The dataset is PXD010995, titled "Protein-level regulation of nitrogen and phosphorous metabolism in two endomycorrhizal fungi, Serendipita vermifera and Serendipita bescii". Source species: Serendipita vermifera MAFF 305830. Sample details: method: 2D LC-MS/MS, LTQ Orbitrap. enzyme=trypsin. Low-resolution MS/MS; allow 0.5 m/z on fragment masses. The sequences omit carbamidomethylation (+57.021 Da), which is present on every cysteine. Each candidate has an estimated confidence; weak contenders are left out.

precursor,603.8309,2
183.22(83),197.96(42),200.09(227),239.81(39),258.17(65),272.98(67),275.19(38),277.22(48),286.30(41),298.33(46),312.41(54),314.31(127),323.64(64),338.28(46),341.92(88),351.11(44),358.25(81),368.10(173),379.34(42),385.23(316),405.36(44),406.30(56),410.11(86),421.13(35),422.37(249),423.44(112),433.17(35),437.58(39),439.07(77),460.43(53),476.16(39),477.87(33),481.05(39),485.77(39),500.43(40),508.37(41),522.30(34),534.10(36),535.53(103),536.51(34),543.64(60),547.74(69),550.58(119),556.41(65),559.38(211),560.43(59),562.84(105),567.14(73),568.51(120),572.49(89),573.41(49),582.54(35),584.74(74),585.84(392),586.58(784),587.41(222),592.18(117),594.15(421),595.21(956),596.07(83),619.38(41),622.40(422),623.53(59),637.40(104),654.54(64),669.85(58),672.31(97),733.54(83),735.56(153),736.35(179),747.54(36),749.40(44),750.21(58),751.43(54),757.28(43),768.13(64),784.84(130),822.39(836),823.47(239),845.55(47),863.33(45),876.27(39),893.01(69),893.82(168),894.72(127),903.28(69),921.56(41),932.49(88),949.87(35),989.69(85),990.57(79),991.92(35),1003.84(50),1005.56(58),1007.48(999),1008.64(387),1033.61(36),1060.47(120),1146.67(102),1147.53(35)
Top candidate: AQNASLSLFQK
How sure: 99%
Other candidates: none in contention
Modifications: none; Chemical formula: C53H87N15O17; Explained intensity: 47%; Bonds covered: 9 of 10
Fragment matches: b2-NH3 = 183.22; b2 = 200.09; y2-NH3 = 258.17; y2 = 275.19; a3 = 286.30; b3 = 314.31; b4-NH3 = 368.10; b4 = 385.23; y3 = 422.37; y4 = 535.53; y4 M+1 = 536.51; y10^2+ or b6-NH3 = 568.51; precursor-H2O^2+ = 595.21; y5 = 622.40; y5 M+1 = 623.53; b7 = 672.31; y6 = 735.56; y7 = 822.39; y7 M+1 = 823.47; b9 = 932.49; y9 = 1007.48; y9 M+1 = 1008.64; b10 = 1060.47